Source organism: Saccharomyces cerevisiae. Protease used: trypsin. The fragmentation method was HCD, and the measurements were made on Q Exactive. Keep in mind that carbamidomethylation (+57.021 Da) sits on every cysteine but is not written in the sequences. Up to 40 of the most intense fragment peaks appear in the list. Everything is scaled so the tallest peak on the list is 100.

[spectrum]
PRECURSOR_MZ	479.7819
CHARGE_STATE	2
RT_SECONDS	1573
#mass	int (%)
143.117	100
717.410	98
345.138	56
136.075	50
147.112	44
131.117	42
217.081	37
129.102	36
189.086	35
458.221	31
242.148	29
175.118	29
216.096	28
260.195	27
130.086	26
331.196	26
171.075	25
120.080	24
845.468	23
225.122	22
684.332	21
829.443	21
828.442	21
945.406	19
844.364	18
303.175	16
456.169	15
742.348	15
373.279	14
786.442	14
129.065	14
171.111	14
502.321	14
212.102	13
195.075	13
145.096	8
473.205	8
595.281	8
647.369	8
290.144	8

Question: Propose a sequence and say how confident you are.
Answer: IQSQEIIK
Conf.: firm, 99%
Lower-ranked matches: none close

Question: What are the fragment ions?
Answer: y6 at 717.410, internal SQE at 345.138, y1 at 147.112, y1-H2O at 129.102, internal SQEI at 458.221, b2 at 242.148, y2 at 260.195, y1-NH3 at 130.086, y7 at 845.468, b2-NH3 at 225.122, y7-NH3 isotope at 829.443, y7-NH3 at 828.442, y3 at 373.279, y4 at 502.321

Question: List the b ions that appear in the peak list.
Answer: b2.

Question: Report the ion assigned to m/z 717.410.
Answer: The ion y6 gives the peak at m/z 717.410; it corresponds to the last 6 residues (SQEIIK), charge 1+.